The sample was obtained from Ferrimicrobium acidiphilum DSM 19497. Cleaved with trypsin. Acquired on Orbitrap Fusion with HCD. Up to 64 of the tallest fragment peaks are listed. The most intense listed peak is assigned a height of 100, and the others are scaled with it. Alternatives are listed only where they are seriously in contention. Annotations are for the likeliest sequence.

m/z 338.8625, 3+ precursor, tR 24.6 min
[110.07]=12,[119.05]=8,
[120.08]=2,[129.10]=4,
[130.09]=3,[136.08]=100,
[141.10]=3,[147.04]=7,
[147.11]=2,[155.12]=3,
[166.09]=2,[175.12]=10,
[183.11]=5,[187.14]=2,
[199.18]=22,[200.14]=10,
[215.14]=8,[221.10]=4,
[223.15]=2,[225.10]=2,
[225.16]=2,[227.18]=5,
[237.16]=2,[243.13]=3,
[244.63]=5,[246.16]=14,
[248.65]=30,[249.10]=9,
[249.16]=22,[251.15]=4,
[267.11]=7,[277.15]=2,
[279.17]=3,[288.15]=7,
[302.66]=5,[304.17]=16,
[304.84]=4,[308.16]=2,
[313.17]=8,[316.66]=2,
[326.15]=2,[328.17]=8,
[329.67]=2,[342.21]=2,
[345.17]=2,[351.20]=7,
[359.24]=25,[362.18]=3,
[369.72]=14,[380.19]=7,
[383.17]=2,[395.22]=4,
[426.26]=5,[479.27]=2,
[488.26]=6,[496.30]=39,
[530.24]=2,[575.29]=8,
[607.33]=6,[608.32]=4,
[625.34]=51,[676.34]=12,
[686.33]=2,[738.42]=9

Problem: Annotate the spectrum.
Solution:
175.12	y1+ +R
246.16	y2+ +A
359.24	y3+ +L
496.30	y4+ +H
248.65	y4++
625.34	y5+ +E
313.17	y5++
738.42	y6+ +I
369.72	y6++
426.26	y7++ +L
277.15	b2+ +YL
342.21	y3-NH3+
479.27	y4-NH3+
607.33	y5-H2O+
304.17	y5-H2O++
249.16	a2+
199.18	internal LI-CO
215.14	internal IE-CO
223.15	internal HL-CO
227.18	internal LI
243.13	internal IE
249.10	internal EH-H2O
251.15	internal HL
267.11	internal EH
362.18	internal IEH-H2O
380.19	internal IEH
110.07	immonium H
136.08	immonium Y

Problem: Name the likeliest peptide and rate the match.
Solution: {"YLIEHLAR": 0.99}
Looks chimeric with: NLLTSHGFK, charge 3, m/z 339.52; its peaks: y1+ 147.11, y3+ 351.20, y4+ 488.26, y5+ 575.29, y6+ 676.34